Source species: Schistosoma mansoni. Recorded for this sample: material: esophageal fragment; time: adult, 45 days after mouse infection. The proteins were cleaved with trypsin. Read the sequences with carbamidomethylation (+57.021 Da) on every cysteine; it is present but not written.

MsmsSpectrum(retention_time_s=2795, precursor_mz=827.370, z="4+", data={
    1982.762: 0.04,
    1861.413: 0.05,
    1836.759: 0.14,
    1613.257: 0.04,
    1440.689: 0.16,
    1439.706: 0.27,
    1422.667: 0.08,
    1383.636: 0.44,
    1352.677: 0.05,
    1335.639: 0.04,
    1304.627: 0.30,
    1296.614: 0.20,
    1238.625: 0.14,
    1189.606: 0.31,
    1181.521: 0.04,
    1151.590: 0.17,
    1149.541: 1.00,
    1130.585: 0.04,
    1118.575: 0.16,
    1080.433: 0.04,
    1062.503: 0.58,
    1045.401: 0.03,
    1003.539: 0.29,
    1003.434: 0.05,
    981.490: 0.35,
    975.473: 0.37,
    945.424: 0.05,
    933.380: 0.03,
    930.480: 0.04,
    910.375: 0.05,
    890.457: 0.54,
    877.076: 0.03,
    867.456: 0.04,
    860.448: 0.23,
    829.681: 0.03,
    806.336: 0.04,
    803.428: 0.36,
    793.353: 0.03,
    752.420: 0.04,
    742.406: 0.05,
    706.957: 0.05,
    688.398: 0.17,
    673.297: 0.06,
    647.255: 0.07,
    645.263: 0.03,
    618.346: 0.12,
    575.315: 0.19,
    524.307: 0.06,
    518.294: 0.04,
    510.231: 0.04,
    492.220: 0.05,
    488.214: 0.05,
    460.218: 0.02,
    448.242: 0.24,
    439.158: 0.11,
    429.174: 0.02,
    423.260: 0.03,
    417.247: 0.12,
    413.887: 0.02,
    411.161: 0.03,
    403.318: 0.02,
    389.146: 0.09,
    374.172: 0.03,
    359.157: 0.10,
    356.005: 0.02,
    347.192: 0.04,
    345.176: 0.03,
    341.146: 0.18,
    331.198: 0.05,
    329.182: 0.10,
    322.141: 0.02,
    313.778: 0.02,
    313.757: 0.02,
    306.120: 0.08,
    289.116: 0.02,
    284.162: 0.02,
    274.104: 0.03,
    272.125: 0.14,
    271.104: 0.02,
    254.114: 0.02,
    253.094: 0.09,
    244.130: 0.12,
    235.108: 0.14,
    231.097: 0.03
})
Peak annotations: [(274.10, "internal GES"), (306.12, "b3-H2O"), (329.18, "y3-H2O"), (347.19, "y3"), (411.16, "b4"), (439.16, "internal HDAD"), (448.24, "y4"), (488.21, "b12 3+"), (492.22, "b5-H2O"), (510.23, "b5"), (618.35, "y6"), (673.30, "b6"), (803.43, "y8"), (806.34, "b20 3+"), (890.46, "y9"), (933.38, "b15 2+"), (1003.54, "y10"), (1118.58, "y11"), (1189.61, "y12"), (1304.63, "y13")]
Proposed peptides:
  HGESVYNEENRFCGWHDADLSGQGITEAK (confident)
Chemical formula: C140H204N42O50S | Matched intensity: 30% | Backbone bonds with an ion: 14 of 28 | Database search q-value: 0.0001 | Protein match: 2,3-bisphosphoglycerate-dependent phosphoglycerate mutase (Smp_096760, G4VJD5) | Protein's organism: Schistosoma mansoni | Precursor neutral mass: 3305.451 Da